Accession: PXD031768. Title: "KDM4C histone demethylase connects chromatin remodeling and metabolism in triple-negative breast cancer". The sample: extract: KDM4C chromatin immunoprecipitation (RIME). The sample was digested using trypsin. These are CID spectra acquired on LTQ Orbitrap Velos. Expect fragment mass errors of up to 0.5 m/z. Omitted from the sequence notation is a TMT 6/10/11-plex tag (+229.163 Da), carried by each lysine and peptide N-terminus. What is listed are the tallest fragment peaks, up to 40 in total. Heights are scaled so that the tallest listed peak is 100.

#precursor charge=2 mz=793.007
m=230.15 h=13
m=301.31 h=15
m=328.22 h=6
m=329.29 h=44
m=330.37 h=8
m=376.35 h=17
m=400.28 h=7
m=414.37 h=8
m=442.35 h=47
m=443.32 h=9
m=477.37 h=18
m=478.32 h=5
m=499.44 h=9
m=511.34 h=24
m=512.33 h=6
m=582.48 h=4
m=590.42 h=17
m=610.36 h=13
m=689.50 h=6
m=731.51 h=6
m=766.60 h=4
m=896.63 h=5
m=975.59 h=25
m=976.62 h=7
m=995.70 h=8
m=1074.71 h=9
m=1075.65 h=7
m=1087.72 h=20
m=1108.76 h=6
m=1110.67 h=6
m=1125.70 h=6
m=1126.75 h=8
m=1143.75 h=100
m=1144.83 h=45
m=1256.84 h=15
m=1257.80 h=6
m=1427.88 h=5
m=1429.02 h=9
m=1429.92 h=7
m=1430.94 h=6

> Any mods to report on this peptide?
Yes, namely dehydration on S3.

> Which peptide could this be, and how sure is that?
1) VIS[Dehydrated]VGQTVITK - highly likely

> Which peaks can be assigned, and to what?
- 301.31: a1
- 329.29: b1
- 376.35: y1
- 414.37: a2
- 442.35: b2
- 443.32: b2 iso1
- 477.37: y2
- 478.32: y2 iso1
- 511.34: b3
- 512.33: b3 iso1
- 582.48: a4
- 590.42: y3
- 610.36: b4
- 689.50: y4
- 896.63: b7
- 975.59: y7
- 976.62: y7 iso1
- 995.70: b8
- 1074.71: y8
- 1075.65: y8 iso1
- 1108.76: b9
- 1125.70: y9-18
- 1126.75: y9-17
- 1143.75: y9
- 1144.83: y9 iso1
- 1256.84: y10
- 1257.80: y10 iso1

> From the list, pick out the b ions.
b1, b2, b3, b4, b7, b8 and b9.

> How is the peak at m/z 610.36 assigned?
Peak at m/z 610.36, assigned b4: the first 4 residues (VISV), charge 1+.

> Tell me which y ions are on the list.
y1, y2, y3, y4, y7, y8, y9 and y10.

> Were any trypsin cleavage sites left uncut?
No, none.